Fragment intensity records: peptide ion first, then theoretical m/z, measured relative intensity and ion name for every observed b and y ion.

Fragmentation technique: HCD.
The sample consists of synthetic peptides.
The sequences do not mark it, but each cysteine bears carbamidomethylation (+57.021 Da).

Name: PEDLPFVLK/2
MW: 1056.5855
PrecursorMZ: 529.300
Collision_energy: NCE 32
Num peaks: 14
147.113 100 y1
227.103 78 b2
260.197 64 y2
342.130 84 b3
359.265 20 y3
455.214 41 b4
552.266 16 b5
603.386 85 y5
699.335 31 b6
716.471 29 y6
798.403 28 b7
831.497 98 y7
911.487 9 b8
960.540 82 y8

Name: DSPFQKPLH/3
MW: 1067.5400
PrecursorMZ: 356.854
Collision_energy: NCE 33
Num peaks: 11
156.077 100 y1
183.610 1 y3^2+
203.066 6 b2
269.161 14 y2
366.214 25 y3
385.221 7 y6^2+
433.748 9 y7^2+
477.264 1 y8^2+
494.309 8 y4
622.367 3 y5
769.436 5 y6

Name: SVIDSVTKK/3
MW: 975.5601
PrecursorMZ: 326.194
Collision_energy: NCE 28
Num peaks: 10
147.113 49 y1
187.108 30 b2
275.208 21 y2
281.682 6 y5^2+
339.195 9 y6^2+
376.255 35 y3
395.737 16 y7^2+
475.324 9 y4
562.356 56 y5
677.383 100 y6